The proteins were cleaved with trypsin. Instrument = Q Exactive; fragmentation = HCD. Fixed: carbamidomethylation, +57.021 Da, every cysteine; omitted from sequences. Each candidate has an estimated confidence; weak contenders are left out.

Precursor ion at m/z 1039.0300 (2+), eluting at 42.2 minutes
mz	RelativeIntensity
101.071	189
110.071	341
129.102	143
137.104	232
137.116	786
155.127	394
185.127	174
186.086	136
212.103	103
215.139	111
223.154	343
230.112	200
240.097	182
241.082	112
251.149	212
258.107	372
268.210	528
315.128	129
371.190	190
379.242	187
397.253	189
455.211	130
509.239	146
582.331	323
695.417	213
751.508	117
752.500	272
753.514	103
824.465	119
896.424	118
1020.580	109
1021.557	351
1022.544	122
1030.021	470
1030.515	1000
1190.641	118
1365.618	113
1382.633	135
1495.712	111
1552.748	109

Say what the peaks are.
ion	m/z
y1	155.127
y2	268.210
y3	397.253
y5	582.331
y6	695.417
y7	824.465
y10	1190.641
b2	258.107
b3	371.190
b12	1382.633
b13	1495.712
b14	1552.748
y1-H2O	137.116
y3-H2O	379.242
b2-H2O	240.097
b2-NH3	241.082
b4-NH3	455.211
b12-NH3	1365.618
b16-H2O++	896.424
a1	101.071
a2	230.112
precursor-H2O++	1030.021
precursor-NH3++	1030.515
internal GQ	186.086
internal LT	215.139
internal GQE	315.128

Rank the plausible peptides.
QELTSQAER[Label:13C(6)15N(4)]AEELGQELK[Label:13C(6)15N(2)]
Est. probability: 99%
Could also be: -